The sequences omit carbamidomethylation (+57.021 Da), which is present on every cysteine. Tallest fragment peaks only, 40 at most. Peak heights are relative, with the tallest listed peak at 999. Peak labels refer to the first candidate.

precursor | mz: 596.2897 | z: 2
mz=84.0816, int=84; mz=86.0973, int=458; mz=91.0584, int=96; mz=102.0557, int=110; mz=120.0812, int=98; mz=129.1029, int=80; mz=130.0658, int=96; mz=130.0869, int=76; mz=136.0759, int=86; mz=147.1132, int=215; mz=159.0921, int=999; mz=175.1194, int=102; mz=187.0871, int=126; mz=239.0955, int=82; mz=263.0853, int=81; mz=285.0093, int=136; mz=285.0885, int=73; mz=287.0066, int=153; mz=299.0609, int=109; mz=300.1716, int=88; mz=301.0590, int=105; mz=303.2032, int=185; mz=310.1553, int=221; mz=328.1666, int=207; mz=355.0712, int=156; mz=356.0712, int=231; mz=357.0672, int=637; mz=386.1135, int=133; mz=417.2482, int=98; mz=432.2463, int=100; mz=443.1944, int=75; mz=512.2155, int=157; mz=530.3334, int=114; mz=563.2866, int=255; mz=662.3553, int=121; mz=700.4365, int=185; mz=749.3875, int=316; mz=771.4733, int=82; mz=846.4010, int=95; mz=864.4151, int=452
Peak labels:
m/z 159.0921: Imm-W
m/z 86.0973: Imm-L/I
m/z 864.4151: y8
m/z 749.3875: y7
m/z 563.2866: y5
m/z 310.1553: b2-H2O
m/z 147.1132: y1
m/z 328.1666: b2
m/z 303.2032: y3
m/z 512.2155: b4-H2O
m/z 662.3553: y6
m/z 102.0557: Imm-E
m/z 432.2463: y4
m/z 846.4010: y8-H2O
m/z 300.1716: a2
m/z 84.0816: Imm-K-NH3
m/z 129.1029: y1-H2O
m/z 130.0869: y1-NH3
m/z 443.1944: b3
Best hit: (+27.99)-LWDSVMEGVK (confidence 75%)

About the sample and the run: Material from Enterobacter cloacae was analysed. The enzyme used for digestion was trypsin. Spectrometer: Q Exactive Plus. Peaks come from MaxQuant's processed lists, in which most multiply charged fragments are given as 1+.